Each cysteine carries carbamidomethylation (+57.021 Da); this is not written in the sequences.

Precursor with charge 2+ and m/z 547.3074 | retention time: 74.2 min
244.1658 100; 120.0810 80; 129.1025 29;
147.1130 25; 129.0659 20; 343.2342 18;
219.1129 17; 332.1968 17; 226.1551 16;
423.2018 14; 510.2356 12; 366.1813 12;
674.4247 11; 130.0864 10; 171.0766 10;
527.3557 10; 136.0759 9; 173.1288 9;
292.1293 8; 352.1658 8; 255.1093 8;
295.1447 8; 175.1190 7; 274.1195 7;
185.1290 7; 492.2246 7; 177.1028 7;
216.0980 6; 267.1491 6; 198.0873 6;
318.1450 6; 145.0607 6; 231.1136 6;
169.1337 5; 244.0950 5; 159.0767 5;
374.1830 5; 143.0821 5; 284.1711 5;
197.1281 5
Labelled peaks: 147.1130 (y1 +K) | 244.1658 (y2 +P) | 343.2342 (y3 +V) | 527.3557 (y5 +AI) | 674.4247 (y6 +F) | 129.0659 (b2 +GA) | 216.0980 (b3 +S) | 129.1025 (y1-H2O) | 130.0864 (y1-NH3) | 226.1551 (y2-H2O) | 198.0873 (b3-H2O) | 255.1093 (b4-H2O) | 145.0607 (internal-SG) | 159.0767 (internal-AS) | 169.1337 (internal-VP-CO) | 185.1290 (internal-AI) | 197.1281 (internal-VP) | 219.1129 (internal-FA) | 267.1491 (internal-FF-CO) | 274.1195 (internal-SGF-H2O) | 292.1293 (internal-SGF) | 295.1447 (internal-FF) | 332.1968 (internal-FAI) | 352.1658 (internal-GFF) | 366.1813 (internal-FFA) | 423.2018 (internal-GFFA) | 120.0810 (imm F)
Top candidate: GASGFFAIVPK [0.99]
PTMs: none; Formula: C53H80N12O13; Monoisotopic mass: 1092.5968 Da; Error: +3.2 ppm; Explained intensity: 84%; Source protein: RNA-binding protein KhpB N-terminal domain-containing protein (TDE_2682, Q73J93); Taxon: Treponema denticola; Measured neutral mass: 1092.600 Da; Order not fixed by the main ion series: G1-A2, G4-F5, A7-I8

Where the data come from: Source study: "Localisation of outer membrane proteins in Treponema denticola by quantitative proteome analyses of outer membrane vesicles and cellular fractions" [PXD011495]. Sample organism: Treponema denticola ATCC 35405. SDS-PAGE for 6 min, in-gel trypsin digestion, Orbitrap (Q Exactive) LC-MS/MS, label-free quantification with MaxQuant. Digest: trypsin. Spectra were acquired by HCD fragmentation; the instrument was Q Exactive.